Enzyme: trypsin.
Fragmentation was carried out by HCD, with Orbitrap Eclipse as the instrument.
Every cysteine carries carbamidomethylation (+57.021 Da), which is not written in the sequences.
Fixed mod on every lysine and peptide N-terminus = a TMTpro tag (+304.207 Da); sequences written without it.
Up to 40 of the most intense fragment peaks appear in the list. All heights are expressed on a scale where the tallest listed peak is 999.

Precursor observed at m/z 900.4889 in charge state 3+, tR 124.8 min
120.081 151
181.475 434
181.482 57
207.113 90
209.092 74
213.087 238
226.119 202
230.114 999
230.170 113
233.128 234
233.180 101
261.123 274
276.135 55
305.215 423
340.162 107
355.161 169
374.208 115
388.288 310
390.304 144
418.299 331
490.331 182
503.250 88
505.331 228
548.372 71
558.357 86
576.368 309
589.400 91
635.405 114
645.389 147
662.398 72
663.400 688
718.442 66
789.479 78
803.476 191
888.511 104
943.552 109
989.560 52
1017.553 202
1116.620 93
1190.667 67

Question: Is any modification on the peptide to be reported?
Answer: No.

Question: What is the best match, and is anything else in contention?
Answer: LSASPQEVGKPYLESFQPN
Confidence: 0.99

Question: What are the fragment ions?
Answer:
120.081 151 imm. F
181.475 434 unassigned
181.482 57 unassigned
207.113 90 unassigned
209.092 74 unassigned
213.087 238 y2-NH3
226.119 202 internal PQ
230.114 999 y2
230.170 113 unassigned
233.128 234 internal PY-CO
233.180 101 unassigned
261.123 274 internal PY
276.135 55 internal FQ
305.215 423 cleaved tag
340.162 107 y3-H2O
355.161 169 internal PQE
374.208 115 internal PYL
388.288 310 unassigned
390.304 144 a1
418.299 331 b1
490.331 182 internal GK
503.250 88 internal PYLE
505.331 228 b2
548.372 71 a3
558.357 86 b3-H2O
576.368 309 b3
589.400 91 internal VGK
635.405 114 a4
645.389 147 b4-H2O
662.398 72 unassigned
663.400 688 b4
718.442 66 internal EVGK
789.479 78 unassigned
803.476 191 b10(2+)
888.511 104 b6
943.552 109 internal PQEVGK
989.560 52 a7
1017.553 202 b7
1116.620 93 b8
1190.667 67 unassigned

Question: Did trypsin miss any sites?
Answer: Zero missed sites.

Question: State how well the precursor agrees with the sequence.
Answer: The theoretical value, m/z 900.4894, yields a relative error of -0.5 ppm.

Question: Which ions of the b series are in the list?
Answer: b1, b2, b3, b4, b6, b7, b8 and b10.

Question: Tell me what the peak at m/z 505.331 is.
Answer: The signal at m/z 505.331 is annotated b2: the first 2 residues (LS), charge 1+.